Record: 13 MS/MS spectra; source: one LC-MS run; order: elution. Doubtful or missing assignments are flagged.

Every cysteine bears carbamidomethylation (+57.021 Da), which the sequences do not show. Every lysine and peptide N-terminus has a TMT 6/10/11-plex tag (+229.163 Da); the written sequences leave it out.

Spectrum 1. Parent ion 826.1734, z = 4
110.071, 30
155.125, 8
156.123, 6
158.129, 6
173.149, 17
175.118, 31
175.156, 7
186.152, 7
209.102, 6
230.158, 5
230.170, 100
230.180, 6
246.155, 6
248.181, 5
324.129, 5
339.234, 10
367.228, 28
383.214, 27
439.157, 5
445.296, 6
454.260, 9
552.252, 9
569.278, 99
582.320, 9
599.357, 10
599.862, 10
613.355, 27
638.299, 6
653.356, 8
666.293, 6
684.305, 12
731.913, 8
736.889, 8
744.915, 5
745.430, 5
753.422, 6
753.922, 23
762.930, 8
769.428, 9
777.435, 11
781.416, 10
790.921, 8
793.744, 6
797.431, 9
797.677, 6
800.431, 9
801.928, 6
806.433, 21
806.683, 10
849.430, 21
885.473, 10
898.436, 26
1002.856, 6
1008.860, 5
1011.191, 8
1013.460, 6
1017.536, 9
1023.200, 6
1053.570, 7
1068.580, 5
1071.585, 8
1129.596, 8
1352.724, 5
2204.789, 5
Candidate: HSQAQSKPTTPEKT(ph)DLTN(deam)GEHAR - strong
Elemental formula: C128[13C]12H229N37[15N]3O49P
Error: -1.9 ppm
Cleavages seen: 14 of 22
Ions assigned:
| m/z | ion |
|---|---|
| 230.170 | intact tag |
| 569.278 | y5 |
| 175.118 | y1 |
| 110.071 | immonium H |
| 367.228 | b1 |
| 383.214 | y3 |
| 613.355 | b7++ |
| 898.436 | y8 |
| 753.922 | b10-H2O++ |
| 684.305 | y6 |
| 781.416 | b5 |
| 339.234 | a1 |
| 582.320 | b3 |
| 454.260 | b2 |
| 552.252 | y5-NH3 |
| 653.356 | b4 |
| 762.930 | b10++ |
| 753.422 | a5 |
| 445.296 | int. SK |
| 1013.460 | y9 |
| 209.102 | int. HA |
| 666.293 | y6-H2O |
| 246.155 | y2 |
| 324.129 | int. GEH |
| 439.157 | int. N(deam)GEH |

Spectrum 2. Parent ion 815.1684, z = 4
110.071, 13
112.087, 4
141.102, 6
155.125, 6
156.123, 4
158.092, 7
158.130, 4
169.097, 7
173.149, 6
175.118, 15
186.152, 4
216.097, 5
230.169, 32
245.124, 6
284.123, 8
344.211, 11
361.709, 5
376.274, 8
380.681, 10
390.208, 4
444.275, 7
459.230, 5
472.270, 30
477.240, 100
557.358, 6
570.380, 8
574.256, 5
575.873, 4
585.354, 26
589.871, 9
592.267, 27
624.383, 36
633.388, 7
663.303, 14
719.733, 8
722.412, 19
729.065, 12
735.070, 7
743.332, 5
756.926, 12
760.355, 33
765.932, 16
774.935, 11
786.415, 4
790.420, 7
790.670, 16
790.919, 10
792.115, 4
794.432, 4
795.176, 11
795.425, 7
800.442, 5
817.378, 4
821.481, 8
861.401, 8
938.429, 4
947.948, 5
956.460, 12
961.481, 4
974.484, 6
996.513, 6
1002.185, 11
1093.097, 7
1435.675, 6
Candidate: NQIHVKSPPREGSQGELT(ph)PAN(deam)SQSR picked at isotope +1 - strong
Elemental formula: C128[13C]8H225N40[15N]2O48P
Cleavages seen: 14 of 24
Ions assigned:
| m/z | ion |
|---|---|
| 477.240 | y4 |
| 624.383 | b7-H2O++ |
| 760.355 | y7 |
| 230.169 | intact tag |
| 472.270 | b2 |
| 592.267 | y5 |
| 585.354 | b3 |
| 722.412 | b4 |
| 790.670 | prec-H3PO4++++ iso1 |
| 175.118 | y1 |
| 663.303 | y6 |
| 110.071 | immonium H |
| 344.211 | b1 |
| 790.919 | prec-H3PO4++++ iso2 |
| 380.681 | y7++ |
| 589.871 | b6++ |
| 821.481 | b5 |
| 284.123 | int. PAN(deam) |
| 444.275 | a2 |
| 169.097 | int. PA |
| 633.388 | b7++ |
| 158.092 | y1-NH3 |
| 735.070 | b16+++ |
| 1093.097 | b16-H2O++ |
| 790.420 | prec-H3PO4++++ |
| 141.102 | int. PA-CO |
| 245.124 | y2-NH3 |
| 557.358 | a3 |
| 459.230 | y4-H2O |
| 574.256 | y5-H2O |
| 361.709 | b4++ |
| 216.097 | int. SQ |
| 743.332 | y7-NH3 |
| 112.087 | immonium R-NH3 |
| 390.208 | y3 |

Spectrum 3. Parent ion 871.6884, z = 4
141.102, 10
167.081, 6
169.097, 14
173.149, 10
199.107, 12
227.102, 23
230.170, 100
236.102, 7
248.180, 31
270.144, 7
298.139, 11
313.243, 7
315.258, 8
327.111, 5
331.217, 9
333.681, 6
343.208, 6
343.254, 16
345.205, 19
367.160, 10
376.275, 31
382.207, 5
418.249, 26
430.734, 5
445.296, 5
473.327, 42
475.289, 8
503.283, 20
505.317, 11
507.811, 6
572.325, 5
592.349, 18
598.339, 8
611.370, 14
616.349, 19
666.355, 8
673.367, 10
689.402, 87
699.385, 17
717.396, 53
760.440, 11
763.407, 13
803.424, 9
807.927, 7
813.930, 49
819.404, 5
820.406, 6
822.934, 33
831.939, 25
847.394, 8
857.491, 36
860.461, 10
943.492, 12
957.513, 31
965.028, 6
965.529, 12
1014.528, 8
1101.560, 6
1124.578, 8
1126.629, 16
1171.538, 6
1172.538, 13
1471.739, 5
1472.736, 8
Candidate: TSPTTPEASATNS(ph)PCTSKPATPAPSEK picked at isotope +1 - moderate; TSPTTPEASAT(ph)NSPCTSKPATPAPSEK picked at isotope +1 - very weak
These differ only in where the modification sits.
Ions assigned (top candidate):
| m/z | ion |
|---|---|
| 230.170 | intact tag |
| 689.402 | y4 |
| 717.396 | b5 |
| 857.491 | y6 |
| 376.275 | y1 |
| 418.249 | b2 |
| 345.205 | y4++ |
| 616.349 | b4 |
| 592.349 | y3 |
| 699.385 | b5-H2O |
| 1126.629 | y9 |
| 943.492 | b7 |
| 965.529 | y14++ iso1 |
| 505.317 | y2 |
| 760.440 | y5 |
| 298.139 | int. PEA |
| 331.217 | b1 |
| 803.424 | int. PCTSK |
| 598.339 | b4-H2O |
| 1014.528 | b8 |
| 270.144 | int. PAT |
| 1101.560 | b9 |
| 965.028 | y14++ |

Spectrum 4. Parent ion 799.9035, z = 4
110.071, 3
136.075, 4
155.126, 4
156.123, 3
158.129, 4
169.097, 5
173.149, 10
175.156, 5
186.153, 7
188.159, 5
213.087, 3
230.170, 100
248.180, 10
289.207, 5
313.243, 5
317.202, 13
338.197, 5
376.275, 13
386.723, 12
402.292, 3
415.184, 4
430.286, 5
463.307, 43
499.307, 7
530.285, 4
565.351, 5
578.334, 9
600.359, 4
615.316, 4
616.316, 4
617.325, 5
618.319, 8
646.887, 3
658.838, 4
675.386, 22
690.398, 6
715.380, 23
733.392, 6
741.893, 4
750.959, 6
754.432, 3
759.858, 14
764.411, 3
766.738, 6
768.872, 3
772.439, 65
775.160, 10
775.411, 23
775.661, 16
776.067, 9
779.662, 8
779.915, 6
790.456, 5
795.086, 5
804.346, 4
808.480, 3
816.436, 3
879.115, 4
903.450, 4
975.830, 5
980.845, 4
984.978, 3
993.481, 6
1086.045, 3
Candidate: SLSTDTS(ph)RQESDTVSYKPPDSK picked at isotope +1 - weak; SLS(ph)TDTSRQESDTVSYKPPDSK picked at isotope +1 - very weak; SLSTDT(ph)SRQESDTVSYKPPDSK picked at isotope +1 - very weak
These differ only in where the modification sits.
Ions assigned (top candidate):
| m/z | ion |
|---|---|
| 230.170 | intact tag |
| 772.439 | y5 |
| 463.307 | y2 |
| 715.380 | b5-H2O |
| 775.411 | prec-H3PO4++++ iso1 |
| 675.386 | y4 |
| 775.661 | prec-H3PO4++++ iso2 |
| 759.858 | b12-H3PO4++ |
| 376.275 | y1 |
| 317.202 | b1 |
| 386.723 | y5++ |
| 775.160 | prec-H3PO4++++ |
| 578.334 | y3 |
| 499.307 | b3-H2O |
| 690.398 | y8++ |
| 733.392 | b5 |
| 565.351 | y6++ |
| 430.286 | b2 |
| 338.197 | y4++ |
| 790.456 | y10++ |
| 289.207 | a1 |
| 136.075 | immonium Y |
| 530.285 | b8-H3PO4++ |
| 658.838 | b10-H3PO4++ |
| 600.359 | b4-H2O |
| 213.087 | int. PD |
| 402.292 | a2 |
| 816.436 | b6-H2O |
| 754.432 | y5-H2O |
| 646.887 | y7++ |

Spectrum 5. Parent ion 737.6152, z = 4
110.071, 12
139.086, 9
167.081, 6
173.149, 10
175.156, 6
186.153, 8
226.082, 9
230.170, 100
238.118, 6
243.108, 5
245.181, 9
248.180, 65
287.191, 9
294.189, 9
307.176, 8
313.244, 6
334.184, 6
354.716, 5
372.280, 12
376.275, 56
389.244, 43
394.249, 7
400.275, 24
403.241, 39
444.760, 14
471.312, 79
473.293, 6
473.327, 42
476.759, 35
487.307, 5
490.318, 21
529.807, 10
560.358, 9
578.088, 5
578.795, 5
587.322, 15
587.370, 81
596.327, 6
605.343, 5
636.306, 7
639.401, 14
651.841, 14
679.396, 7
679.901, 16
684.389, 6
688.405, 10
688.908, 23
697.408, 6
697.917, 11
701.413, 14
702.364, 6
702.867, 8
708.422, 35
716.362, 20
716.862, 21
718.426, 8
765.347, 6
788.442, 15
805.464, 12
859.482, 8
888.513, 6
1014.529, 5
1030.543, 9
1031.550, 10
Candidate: MKS(ph)VGDDEELQQNESGTSPK picked at isotope +1 - strong; MKS(ph)VGDDEELQQN(deam)ESGTSPK - very weak
Deamidation and a 13C precursor both add about 1 Da.
Elemental formula: C111[13C]12H204N28[15N]3O47PS
Cleavages seen: 8 of 19
Ions assigned (top candidate):
| m/z | ion |
|---|---|
| 230.170 | intact tag |
| 376.275 | y1 |
| 473.327 | y2 |
| 716.862 | b9-H3PO4++ iso1 |
| 716.362 | b9-H3PO4++ |
| 788.442 | y6-NH3 |
| 587.322 | b7-H3PO4++ |
| 651.841 | b8-H3PO4++ |
| 805.464 | y6 |
| 529.807 | b6-H3PO4++ |
| 1031.550 | y8-H2O iso1 |
| 1030.543 | y8-H2O |
| 560.358 | y3 |
| 718.426 | y5 |
| 394.249 | b3-H3PO4++ |
| 636.306 | b7++ |
| 765.347 | b9++ |
| 578.795 | b6++ |

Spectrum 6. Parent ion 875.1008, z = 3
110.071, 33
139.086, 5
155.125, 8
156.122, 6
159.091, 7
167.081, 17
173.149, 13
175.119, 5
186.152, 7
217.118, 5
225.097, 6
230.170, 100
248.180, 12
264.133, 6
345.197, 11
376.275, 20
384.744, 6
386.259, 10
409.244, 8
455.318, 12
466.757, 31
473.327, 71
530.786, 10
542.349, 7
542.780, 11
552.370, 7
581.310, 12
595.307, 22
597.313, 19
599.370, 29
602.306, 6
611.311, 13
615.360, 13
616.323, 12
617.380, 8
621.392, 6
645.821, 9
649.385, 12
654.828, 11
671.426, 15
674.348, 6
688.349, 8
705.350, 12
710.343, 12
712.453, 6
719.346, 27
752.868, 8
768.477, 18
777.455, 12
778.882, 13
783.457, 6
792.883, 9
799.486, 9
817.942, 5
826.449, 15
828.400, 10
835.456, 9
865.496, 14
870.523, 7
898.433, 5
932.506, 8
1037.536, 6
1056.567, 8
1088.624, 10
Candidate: DKDDQEWESPS(ph)PPKPT - weak; DKDDQEWES(ph)PSPPKPT - very weak
These differ only in where the modification sits.
Ions assigned (top candidate):
| m/z | ion |
|---|---|
| 230.170 | intact tag |
| 466.757 | b4++ |
| 595.307 | b6++ |
| 768.477 | y5 |
| 671.426 | y4 |
| 345.197 | b1 |
| 530.786 | b5++ |
| 752.868 | b8++ |
| 409.244 | b3++ |
| 932.506 | b4 |
| 688.349 | b7++ |
| 159.091 | immonium W |
| 384.744 | y5++ |
| 217.118 | y2 |

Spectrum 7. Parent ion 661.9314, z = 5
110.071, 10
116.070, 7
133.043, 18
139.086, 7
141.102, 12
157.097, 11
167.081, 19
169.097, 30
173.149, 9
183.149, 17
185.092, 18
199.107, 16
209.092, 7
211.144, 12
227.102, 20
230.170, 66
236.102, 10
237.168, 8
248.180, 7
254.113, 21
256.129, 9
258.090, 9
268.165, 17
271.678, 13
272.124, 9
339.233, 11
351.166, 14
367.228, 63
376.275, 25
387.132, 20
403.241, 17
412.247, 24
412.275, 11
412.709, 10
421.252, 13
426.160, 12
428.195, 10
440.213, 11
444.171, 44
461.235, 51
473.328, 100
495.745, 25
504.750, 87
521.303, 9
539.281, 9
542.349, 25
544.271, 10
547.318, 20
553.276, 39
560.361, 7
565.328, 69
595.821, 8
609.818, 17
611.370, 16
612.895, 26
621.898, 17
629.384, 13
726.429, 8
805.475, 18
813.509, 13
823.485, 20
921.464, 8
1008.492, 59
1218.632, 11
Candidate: HPTPGSSDPLIQPSSPAVCPEPPSS(ph)PK picked at isotope +1 - strong; HPTPGSSDPLIQPSSPAVCPEPPS(ph)SPK picked at isotope +1 - very weak
These differ only in where the modification sits.
Elemental formula: C136[13C]8H229N34[15N]2O48PS
Cleavages seen: 9 of 26
Ions assigned (top candidate):
| m/z | ion |
|---|---|
| 473.328 | y2 |
| 504.750 | b8++ |
| 565.328 | b3 |
| 230.170 | intact tag |
| 367.228 | b1 |
| 1008.492 | b8 |
| 461.235 | y6++ |
| 444.171 | int. PGSSD |
| 553.276 | b9++ |
| 169.097 | int. PA |
| 376.275 | y1 |
| 542.349 | y3-H3PO4 |
| 495.745 | b8-H2O++ |
| 412.247 | y6-H3PO4++ |
| 254.113 | int. PSS-H2O |
| 823.485 | y6-H3PO4 |
| 227.102 | int. PE |
| 387.132 | int. CPE |
| 547.318 | b3-H2O |
| 167.081 | int. PS-H2O |
| 133.043 | immonium C(cam) |
| 185.092 | int. PS |
| 183.149 | int. PL-CO |
| 268.165 | int. PAV |
| 609.818 | b10++ |
| 199.107 | int. PT |
| 271.678 | y3-H3PO4++ |
| 629.384 | y4-H3PO4 |
| 211.144 | int. PL |
| 141.102 | int. PA-CO |
| 157.097 | int. PS-CO |
| 339.233 | a1 |
| 1218.632 | b10 |
| 440.213 | int. PTPGS |
| 544.271 | b9-H2O++ |
| 428.195 | int. PAVC |
| 412.709 | y5++ |
| 110.071 | immonium H |
| 272.124 | int. PSS |
| 256.129 | int. TPG |
| 539.281 | int. PSSPAV |
| 258.090 | int. CP |
| 921.464 | y6 |
| 237.168 | y2++ |
| 726.429 | y5-H3PO4 |
| 209.092 | int. PE-H2O |

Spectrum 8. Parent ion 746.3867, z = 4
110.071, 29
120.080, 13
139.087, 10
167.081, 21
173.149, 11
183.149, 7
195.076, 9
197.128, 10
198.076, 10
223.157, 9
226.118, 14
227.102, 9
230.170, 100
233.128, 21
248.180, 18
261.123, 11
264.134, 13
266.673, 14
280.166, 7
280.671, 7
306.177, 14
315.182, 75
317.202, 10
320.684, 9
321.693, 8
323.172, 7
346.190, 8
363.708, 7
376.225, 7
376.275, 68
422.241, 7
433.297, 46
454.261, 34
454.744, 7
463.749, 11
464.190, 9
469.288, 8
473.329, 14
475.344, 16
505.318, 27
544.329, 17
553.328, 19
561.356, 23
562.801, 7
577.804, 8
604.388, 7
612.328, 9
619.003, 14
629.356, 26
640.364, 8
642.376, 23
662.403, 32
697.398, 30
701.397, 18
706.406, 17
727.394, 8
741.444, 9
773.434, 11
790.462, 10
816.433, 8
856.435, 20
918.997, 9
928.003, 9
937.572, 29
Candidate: SHVSSEPY(ph)EPISPPQVPVVHEK picked at isotope +2 - weak; SHVSSEPYEPIS(ph)PPQVPVVHEK picked at isotope +2 - weak
These differ only in where the modification sits.
Ions assigned (top candidate):
| m/z | ion |
|---|---|
| 230.170 | intact tag |
| 376.275 | y1 |
| 454.261 | b2 |
| 937.572 | y6 |
| 110.071 | immonium H |
| 505.318 | y2 |
| 642.376 | y3 |
| 856.435 | b6 |
| 553.328 | b3 |
| 317.202 | b1 |
| 741.444 | y4 |
| 320.684 | b4++ |
| 469.288 | y6++ |
| 640.364 | b4 |
| 321.693 | y3++ |
| 727.394 | b5 |
| 422.241 | int. PPQV |
| 323.172 | int. PPQ |

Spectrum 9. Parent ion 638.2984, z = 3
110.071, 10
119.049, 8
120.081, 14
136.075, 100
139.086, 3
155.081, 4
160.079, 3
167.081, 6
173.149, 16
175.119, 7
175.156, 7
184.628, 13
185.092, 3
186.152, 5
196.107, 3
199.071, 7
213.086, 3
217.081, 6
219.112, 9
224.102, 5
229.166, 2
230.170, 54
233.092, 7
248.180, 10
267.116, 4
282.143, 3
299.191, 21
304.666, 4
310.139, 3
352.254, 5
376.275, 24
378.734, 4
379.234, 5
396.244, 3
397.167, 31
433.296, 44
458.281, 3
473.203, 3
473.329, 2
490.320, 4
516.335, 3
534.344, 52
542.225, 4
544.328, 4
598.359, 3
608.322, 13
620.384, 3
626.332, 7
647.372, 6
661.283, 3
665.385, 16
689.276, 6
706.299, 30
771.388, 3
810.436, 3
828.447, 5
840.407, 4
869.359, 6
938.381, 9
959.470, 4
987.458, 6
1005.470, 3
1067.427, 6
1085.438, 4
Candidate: S(ph)PPDYSEYMTGK - very strong
Elemental formula: C76[13C]8H128N15[15N]2O29PS
Error: +0.1 ppm
Cleavages seen: 8 of 11
Ions assigned:
| m/z | ion |
|---|---|
| 136.075 | immonium Y |
| 230.170 | intact tag |
| 534.344 | y3 |
| 433.296 | y2 |
| 397.167 | b1 |
| 706.299 | b4 |
| 376.275 | y1 |
| 665.385 | y4 |
| 608.322 | b4-H3PO4 |
| 938.381 | b6-H2O |
| 199.071 | int. SE-H2O |
| 987.458 | b7-H3PO4 |
| 647.372 | y4-H2O |
| 869.359 | b5 |
| 1067.427 | b7-H2O |
| 217.081 | int. SE |
| 689.276 | int. PPDYSE |
| 828.447 | y5 |
| 1085.438 | b7 |
| 396.244 | b2-H3PO4 |
| 185.092 | int. PD-CO |
| 310.139 | int. PPD |
| 516.335 | y3-H2O |
| 473.203 | int. PPDY |
| 771.388 | b5-H3PO4 |
| 810.436 | y5-H2O |
| 213.086 | int. PD |

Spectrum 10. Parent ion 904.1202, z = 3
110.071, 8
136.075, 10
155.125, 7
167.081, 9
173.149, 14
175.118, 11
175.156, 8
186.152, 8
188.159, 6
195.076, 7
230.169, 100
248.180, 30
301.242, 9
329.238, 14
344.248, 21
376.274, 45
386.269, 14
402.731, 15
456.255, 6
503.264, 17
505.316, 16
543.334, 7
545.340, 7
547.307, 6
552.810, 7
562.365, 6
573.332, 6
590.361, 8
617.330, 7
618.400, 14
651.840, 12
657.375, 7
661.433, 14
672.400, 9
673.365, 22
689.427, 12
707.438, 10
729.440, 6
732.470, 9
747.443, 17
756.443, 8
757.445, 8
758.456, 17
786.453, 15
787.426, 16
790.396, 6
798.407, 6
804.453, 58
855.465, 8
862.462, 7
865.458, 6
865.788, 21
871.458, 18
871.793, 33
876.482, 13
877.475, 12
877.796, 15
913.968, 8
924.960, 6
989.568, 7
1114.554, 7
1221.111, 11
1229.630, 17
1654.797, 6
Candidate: RGFVN(deam)GS(ph)RESTGYLEELEK - strong
Elemental formula: C109[13C]8H187N28[15N]2O41P
Error: -1.1 ppm
Cleavages seen: 10 of 18
Ions assigned:
| m/z | ion |
|---|---|
| 230.169 | intact tag |
| 804.453 | b5 |
| 376.274 | y1 |
| 871.793 | prec-H3PO4+++ iso1 |
| 871.458 | prec-H3PO4+++ |
| 747.443 | y4 |
| 787.426 | b5-NH3 |
| 505.316 | y2 |
| 402.731 | b5++ |
| 386.269 | b1 |
| 661.433 | a4 |
| 618.400 | y3 |
| 876.482 | y5 |
| 689.427 | b4 |
| 651.840 | b10-H3PO4++ |
| 136.075 | immonium Y |
| 672.400 | b4-NH3 |
| 590.361 | b3 |
| 989.568 | y6 |
| 562.365 | a3 |
| 573.332 | b3-NH3 |

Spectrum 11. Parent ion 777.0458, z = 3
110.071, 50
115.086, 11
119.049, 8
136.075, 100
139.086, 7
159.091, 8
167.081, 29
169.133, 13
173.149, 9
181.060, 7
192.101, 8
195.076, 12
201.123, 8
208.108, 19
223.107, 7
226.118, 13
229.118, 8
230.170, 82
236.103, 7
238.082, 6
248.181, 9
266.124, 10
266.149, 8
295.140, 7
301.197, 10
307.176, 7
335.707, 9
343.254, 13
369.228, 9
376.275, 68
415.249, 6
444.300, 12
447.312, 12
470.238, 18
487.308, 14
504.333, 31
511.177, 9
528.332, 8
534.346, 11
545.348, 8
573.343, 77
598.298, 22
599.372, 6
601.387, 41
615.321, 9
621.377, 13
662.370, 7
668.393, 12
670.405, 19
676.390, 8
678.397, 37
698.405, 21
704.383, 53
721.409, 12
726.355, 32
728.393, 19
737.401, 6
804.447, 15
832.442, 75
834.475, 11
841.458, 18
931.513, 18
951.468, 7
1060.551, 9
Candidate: LTEMQVESSYYS(ph)PQK picked at isotope +1 - very strong
Elemental formula: C94[13C]8H161N20[15N]2O35PS
Cleavages seen: 10 of 14
Ions assigned:
| m/z | ion |
|---|---|
| 136.075 | immonium Y |
| 230.170 | intact tag |
| 573.343 | b3 |
| 832.442 | b5 |
| 376.275 | y1 |
| 704.383 | b4 |
| 601.387 | y3 |
| 504.333 | y2 |
| 670.405 | y4-H3PO4 |
| 931.513 | b6 |
| 804.447 | a5 |
| 487.308 | y2-NH3 |
| 343.254 | b1 |
| 226.118 | int. PQ |
| 444.300 | b2 |
| 301.197 | y3++ |
| 1060.551 | b7 |
| 335.707 | y4-H3PO4++ |
| 545.348 | a3 |
| 676.390 | a4 |
| 229.118 | int. VE |
| 201.123 | int. VE-CO |

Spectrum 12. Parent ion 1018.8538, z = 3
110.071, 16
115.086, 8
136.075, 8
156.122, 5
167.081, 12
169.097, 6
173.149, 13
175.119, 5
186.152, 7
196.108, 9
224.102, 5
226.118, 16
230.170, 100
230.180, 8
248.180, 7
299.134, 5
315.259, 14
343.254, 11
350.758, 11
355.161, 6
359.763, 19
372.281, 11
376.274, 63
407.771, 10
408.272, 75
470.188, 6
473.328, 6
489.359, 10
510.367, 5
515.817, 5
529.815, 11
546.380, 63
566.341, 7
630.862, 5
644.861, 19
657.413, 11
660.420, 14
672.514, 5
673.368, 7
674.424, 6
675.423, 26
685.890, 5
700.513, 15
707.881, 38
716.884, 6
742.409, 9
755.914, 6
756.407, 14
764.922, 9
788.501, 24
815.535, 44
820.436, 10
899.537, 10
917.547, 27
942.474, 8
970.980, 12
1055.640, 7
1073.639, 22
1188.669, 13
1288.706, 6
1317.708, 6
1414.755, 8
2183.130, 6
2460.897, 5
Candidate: IKN(deam)ENT(ph)EGSPQEDGVELEGLK - strong
Elemental formula: C119[13C]12H216N28[15N]3O49P
Error: -0.6 ppm
Cleavages seen: 13 of 20
Ions assigned:
| m/z | ion |
|---|---|
| 230.170 | intact tag |
| 408.272 | b3++ |
| 546.380 | y3 |
| 376.274 | y1 |
| 815.535 | b3 |
| 707.881 | b9-H3PO4++ |
| 917.547 | y6 |
| 675.423 | y4 |
| 788.501 | y5 |
| 1073.639 | y8 |
| 226.118 | int. PQ |
| 700.513 | b2 |
| 315.259 | a1 |
| 756.407 | b10-H3PO4++ |
| 1188.669 | y9 |
| 970.980 | b14-H3PO4++ |
| 350.758 | b2++ |
| 657.413 | y4-H2O |
| 529.815 | b5++ |
| 343.254 | b1 |
| 489.359 | y2 |
| 899.537 | y6-H2O |
| 820.436 | b11-H3PO4++ |
| 1414.755 | b9-H3PO4 |
| 942.474 | b13-H3PO4++ |
| 1055.640 | y8-H2O |
| 1317.708 | y10 |
| 355.161 | int. PQE |
| 470.188 | int. PQED |
| 672.514 | a2 |

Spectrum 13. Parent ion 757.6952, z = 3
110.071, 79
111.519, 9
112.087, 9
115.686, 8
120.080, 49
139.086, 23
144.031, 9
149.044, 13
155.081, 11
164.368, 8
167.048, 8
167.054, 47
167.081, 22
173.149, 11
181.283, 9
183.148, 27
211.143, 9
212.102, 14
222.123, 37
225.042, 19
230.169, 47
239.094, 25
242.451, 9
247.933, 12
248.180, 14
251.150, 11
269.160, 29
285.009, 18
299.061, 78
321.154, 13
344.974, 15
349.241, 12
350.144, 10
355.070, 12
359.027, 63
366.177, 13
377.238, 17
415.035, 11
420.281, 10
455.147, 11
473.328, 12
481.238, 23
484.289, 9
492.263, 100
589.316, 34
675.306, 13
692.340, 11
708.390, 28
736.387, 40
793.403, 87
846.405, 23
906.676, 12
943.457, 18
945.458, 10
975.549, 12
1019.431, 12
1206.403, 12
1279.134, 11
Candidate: FDPFGPIGTS(ph)PPGPNPDHL - moderate; FDPFGPIGT(ph)SPPGPNPDHL - very weak
These differ only in where the modification sits.
Ions assigned (top candidate):
| m/z | ion |
|---|---|
| 492.263 | b2 |
| 793.403 | b5 |
| 110.071 | immonium H |
| 120.080 | immonium F |
| 230.169 | intact tag |
| 736.387 | b4 |
| 589.316 | b3 |
| 269.160 | y2 |
| 708.390 | a4 |
| 183.148 | int. PI-CO |
| 481.238 | y4 |
| 846.405 | y8 |
| 943.457 | y9 |
| 377.238 | b1 |
| 212.102 | int. PN |
| 366.177 | y3-H2O |
| 675.306 | y6-NH3 |
| 349.241 | a1 |
| 251.150 | y2-H2O |
| 692.340 | y6 |
| 155.081 | int. GP |
| 350.144 | int. PDH |
| 211.143 | int. PI |

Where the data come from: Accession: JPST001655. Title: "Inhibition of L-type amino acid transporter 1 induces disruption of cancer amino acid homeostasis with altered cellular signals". Derived from Homo sapiens. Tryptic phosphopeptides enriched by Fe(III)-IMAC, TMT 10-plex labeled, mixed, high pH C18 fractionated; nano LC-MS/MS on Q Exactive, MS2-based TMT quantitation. Sample details: material: biliary tract cancer cells; strain: KKU-100; time: 15 min; extract: Fe(III)-IMAC phosphopeptide enrichment. The protease here was trypsin. Instrument = Q Exactive.